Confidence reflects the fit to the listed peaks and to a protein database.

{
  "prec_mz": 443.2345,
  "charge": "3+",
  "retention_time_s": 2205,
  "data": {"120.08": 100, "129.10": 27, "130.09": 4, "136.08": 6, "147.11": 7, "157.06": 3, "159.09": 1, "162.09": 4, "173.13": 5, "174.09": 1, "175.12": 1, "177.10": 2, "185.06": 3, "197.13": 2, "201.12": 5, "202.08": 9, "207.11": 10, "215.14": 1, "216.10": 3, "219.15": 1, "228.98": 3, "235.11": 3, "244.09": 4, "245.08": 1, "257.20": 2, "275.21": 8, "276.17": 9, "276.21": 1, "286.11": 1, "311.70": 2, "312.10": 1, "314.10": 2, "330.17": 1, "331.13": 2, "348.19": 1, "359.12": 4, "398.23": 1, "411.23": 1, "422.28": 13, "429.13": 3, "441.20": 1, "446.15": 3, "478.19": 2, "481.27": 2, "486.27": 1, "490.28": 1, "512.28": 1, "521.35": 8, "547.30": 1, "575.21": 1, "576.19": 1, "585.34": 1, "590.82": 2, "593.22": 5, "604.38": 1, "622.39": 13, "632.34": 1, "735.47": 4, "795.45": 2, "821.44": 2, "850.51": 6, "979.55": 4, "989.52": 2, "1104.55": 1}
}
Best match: FSNEDLTVFKK
Confidence: very strong
Mods: none
Calculated mass: 1326.6820 Da
Precursor mass error: -0.2 ppm
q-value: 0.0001
Stretches of unproven order: none
Matched peaks: 120.08 is imm(F); 129.10 is y1-18; 130.09 is y1-17; 147.11 is y1; 173.13 is internal TV-28; 174.09 is internal SN-28; 197.13 is internal LT-18; 201.12 is internal TV; 202.08 is internal SN; 207.11 is a2; 215.14 is internal LT; 216.10 is internal NE-28; 235.11 is b2; 244.09 is internal NE; 245.08 is internal ED; 257.20 is y2-18; 275.21 is y2; 276.17 is internal FK; 311.70 is y5^2; 330.17 is internal DLT; 331.13 is internal SNE; 348.19 is internal TVF; 359.12 is internal NED; 422.28 is y3; 446.15 is internal SNED; 478.19 is b4; 481.27 is y8-18^2; 490.28 is y8^2; 521.35 is y4; 547.30 is y9^2; 575.21 is b5-18; 576.19 is b5-17; 590.82 is y10^2; 593.22 is b5; 604.38 is y5-18; 622.39 is y5; 735.47 is y6; 850.51 is y7; 979.55 is y8

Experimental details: Sample details: organism: Metallosphaera javensis; material: whole cells; treatment: none (host monoculture). Proteins were digested with trypsin. Data were collected with HCD fragmentation on Orbitrap Exploris 480.